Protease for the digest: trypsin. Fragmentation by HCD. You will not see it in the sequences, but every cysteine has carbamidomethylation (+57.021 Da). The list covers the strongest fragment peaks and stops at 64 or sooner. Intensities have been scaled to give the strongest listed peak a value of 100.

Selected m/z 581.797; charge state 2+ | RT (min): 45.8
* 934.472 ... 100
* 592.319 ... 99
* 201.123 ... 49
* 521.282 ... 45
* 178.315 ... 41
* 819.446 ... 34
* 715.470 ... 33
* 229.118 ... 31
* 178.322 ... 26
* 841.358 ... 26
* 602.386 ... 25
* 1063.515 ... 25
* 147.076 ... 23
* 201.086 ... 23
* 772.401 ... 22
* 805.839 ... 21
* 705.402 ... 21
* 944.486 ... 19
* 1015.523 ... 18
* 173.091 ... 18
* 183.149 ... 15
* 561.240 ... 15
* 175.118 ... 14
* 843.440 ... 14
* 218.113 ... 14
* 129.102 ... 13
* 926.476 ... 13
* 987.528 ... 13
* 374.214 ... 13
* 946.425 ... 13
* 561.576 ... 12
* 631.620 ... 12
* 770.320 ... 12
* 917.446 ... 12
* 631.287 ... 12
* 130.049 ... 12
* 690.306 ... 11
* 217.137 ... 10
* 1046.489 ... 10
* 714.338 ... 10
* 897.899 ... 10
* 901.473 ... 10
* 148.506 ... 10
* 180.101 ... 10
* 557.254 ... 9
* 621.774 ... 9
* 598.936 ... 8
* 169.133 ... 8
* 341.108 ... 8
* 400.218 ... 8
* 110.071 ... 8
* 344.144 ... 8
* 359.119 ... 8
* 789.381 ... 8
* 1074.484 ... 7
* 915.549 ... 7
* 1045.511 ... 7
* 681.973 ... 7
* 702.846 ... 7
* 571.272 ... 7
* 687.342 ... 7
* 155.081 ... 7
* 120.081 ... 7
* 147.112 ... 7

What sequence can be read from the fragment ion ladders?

The precursor sits at m/z 581.797 with charge 2+, so the neutral mass is 1161.579 Da.

y series, read from the C-terminus, starting from water plus a proton (19.018):
y1 175.118: +156.100 = R
y3 374.214: +199.096 = a gap that may be A + Q (this step gives no order)
y4 521.282: +147.068 = F
y5 592.319: +71.037 = A
y6 705.402: +113.083 = L/I
y7 819.446: +114.044 = N
y8 934.472: +115.026 = D
y9 1063.515: +129.043 = E
Beyond the last y ion, up to the whole peptide (MH+): 99.07 = V

Start at 1.007 (a proton) and follow the b series from the N-terminus:
b2 229.118: +228.111 = a gap that may be D + L/I, or E + V, or M + P (this step gives no order)
b3 344.144: +115.026 = D
b5 571.272: +227.128 = a gap that may be A + R, or L/I + N, or Q + V (this step gives no order)
b7 789.381: +218.109 = a gap that may be A + F (this step gives no order)
Interval from the last b ion to the full peptide (MH+ less H2O): 355.20 = a gap of unknown composition

Reading, N- to C-terminus: VEDNLAF(199.096 Da)R (unresolved stretches are given as masses). Mass does not tell L from I, so L stands for either.

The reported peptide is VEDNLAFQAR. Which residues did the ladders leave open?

The gap of 199.096 is QA, calculated 199.096.
The whole peptide comes to 1161.578 Da, against 1161.579 measured.

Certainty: 0.99
What each peak is: 120.08 -> immonium F, 175.12 -> y1, 201.12 -> a2, 229.12 -> b2, 341.11 -> EDN-H2O internal, 344.14 -> b3, 359.12 -> EDN internal, 374.21 -> y3, 521.28 -> y4, 571.27 -> b5, 592.32 -> y5, 705.40 -> y6, 789.38 -> b7, 819.45 -> y7, 934.47 -> y8, 1045.51 -> y9-H2O, 1046.49 -> y9-NH3, 1063.52 -> y9